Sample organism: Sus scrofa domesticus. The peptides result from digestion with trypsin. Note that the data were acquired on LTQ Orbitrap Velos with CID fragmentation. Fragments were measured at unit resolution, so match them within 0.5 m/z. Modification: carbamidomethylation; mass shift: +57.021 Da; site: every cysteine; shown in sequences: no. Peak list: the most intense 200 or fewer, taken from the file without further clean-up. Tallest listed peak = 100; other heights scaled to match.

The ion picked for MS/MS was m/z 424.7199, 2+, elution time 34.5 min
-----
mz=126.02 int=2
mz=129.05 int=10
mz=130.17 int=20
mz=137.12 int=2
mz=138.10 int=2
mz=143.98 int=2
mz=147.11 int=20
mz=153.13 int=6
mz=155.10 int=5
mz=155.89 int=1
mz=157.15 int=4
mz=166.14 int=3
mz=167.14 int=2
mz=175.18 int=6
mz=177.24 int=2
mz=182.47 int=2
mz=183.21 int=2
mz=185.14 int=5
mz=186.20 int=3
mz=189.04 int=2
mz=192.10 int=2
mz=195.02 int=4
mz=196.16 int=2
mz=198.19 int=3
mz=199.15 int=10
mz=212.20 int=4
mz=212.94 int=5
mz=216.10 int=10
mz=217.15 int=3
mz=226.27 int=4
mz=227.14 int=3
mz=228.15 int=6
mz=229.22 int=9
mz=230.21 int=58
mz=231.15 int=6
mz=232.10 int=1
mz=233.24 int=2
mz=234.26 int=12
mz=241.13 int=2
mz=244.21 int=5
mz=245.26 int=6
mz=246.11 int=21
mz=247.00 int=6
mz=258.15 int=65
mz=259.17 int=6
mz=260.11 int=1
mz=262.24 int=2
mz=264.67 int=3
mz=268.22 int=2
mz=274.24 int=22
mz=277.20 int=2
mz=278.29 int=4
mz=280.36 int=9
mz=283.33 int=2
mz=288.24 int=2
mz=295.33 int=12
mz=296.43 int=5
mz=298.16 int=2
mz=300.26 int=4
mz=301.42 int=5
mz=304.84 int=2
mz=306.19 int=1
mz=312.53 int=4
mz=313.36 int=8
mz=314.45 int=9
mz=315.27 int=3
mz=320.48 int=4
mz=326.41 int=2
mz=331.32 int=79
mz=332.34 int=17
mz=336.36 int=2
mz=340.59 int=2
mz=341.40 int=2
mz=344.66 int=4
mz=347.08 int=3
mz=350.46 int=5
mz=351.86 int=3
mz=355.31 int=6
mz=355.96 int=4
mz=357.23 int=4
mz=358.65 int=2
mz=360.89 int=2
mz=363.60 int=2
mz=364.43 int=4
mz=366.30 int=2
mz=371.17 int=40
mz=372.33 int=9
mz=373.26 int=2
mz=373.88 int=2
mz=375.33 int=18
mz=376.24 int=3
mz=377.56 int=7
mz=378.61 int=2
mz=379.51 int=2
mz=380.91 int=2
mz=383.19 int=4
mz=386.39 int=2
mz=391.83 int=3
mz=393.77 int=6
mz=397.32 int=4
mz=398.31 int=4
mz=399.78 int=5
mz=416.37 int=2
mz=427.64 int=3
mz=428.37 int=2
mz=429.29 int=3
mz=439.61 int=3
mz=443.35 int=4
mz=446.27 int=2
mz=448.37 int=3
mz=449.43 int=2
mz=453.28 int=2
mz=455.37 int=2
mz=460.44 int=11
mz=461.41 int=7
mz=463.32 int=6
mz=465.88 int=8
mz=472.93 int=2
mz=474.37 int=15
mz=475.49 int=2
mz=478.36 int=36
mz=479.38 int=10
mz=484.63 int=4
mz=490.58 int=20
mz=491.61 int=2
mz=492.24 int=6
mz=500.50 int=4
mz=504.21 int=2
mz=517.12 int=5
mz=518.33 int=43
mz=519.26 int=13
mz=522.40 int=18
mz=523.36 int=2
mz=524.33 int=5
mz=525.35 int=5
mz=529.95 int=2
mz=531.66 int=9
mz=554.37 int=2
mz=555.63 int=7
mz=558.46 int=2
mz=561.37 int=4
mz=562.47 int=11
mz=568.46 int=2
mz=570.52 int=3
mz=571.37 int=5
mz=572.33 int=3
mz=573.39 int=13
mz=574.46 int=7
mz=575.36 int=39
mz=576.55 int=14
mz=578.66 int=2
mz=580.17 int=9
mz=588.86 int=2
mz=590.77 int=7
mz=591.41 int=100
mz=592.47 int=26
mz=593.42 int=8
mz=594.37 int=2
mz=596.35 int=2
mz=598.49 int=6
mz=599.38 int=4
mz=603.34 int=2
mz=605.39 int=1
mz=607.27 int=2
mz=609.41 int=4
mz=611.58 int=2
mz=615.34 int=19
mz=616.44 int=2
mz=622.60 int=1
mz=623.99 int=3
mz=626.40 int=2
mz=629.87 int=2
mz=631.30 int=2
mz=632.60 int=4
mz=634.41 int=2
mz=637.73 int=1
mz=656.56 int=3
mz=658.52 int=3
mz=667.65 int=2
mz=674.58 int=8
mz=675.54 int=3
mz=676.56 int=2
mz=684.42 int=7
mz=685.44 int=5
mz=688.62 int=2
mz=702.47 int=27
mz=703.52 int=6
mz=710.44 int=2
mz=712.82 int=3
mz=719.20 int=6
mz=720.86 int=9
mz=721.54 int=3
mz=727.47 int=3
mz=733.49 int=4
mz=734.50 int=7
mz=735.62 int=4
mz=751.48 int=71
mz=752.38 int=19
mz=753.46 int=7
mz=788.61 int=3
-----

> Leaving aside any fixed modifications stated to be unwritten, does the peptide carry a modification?
No modifications to list.

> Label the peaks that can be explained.
147.11 is y1+, 234.26 is y2+, 331.32 is y3+, 478.36 is y4+, 591.41 is y5+, 751.48 is y6+, 258.15 is b2+, 371.17 is b3+, 518.33 is b4+, 615.34 is b5+, 702.47 is b6+, 130.17 is y1-NH3+, 573.39 is y5-H2O+, 684.42 is b6-H2O+, 230.21 is a2+, 372.33 is b3+ 13C, 479.38 is y4+ 13C, 519.26 is b4+ 13C, 592.47 is y5+ 13C, 616.44 is b5+ 13C, 703.52 is b6+ 13C, 752.38 is y6+ 13C

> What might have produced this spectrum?
* PCIFPSK (high)

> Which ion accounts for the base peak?
mz=591.41; ion=y5+; description=the last 5 residues (IFPSK), charge 1+

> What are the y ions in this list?
y1, y2, y3, y4, y5 and y6.

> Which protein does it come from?
Epididymal sperm-binding protein 1 (ELSPBP1, Q7YR83), residues 128 to 134.

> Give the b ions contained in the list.
b2, b3, b4, b5 and b6.